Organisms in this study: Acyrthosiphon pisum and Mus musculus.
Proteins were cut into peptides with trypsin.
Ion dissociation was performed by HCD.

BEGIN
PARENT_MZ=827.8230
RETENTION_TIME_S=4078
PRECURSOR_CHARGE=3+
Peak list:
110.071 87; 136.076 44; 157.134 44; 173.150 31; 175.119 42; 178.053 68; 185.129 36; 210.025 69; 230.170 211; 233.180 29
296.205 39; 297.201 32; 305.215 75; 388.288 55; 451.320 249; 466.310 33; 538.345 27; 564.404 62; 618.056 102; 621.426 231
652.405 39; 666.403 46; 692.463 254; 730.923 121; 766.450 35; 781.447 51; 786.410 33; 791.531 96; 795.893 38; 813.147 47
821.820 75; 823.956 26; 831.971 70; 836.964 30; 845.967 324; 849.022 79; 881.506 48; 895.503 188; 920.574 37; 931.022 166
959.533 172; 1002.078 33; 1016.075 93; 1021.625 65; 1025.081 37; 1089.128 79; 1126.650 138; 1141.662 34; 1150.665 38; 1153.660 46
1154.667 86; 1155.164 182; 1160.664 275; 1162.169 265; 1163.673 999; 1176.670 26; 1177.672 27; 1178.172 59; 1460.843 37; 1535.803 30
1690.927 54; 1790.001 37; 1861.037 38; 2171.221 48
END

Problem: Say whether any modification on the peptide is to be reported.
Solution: Yes, this peptide carries a TMTpro tag on K8 and a TMTpro tag on K17.

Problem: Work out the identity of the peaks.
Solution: 451.320 (y1 +K[TMTpro]) | 564.404 (y2 +L) | 621.426 (y3 +G) | 692.463 (y4 +A) | 791.531 (y5 +V) | 920.574 (y6 +E) | 1021.625 (y7 +T) | 1150.665 (y8 +E) | 766.450 (y15+++) | 185.129 (b2 +AL) | 786.410 (b7) | 666.403 (b9++ +K[TMTpro]I) | 1460.843 (b10 +E) | 730.923 (b10++) | 781.447 (b11++ +T) | 1690.927 (b12 +E) | 845.967 (b12++) | 1790.001 (b13 +V) | 895.503 (b13++) | 1861.037 (b14 +A) | 931.022 (b14++) | 959.533 (b15++ +G) | 1016.075 (b16++ +L) | 836.964 (b12-H2O++) | 157.134 (a2) | 821.820 (p-H2O+++) | 305.215 (tag ion)

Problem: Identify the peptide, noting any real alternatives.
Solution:
  ALTQTDRK[TMTpro]IETEVAGLK[TMTpro] - firm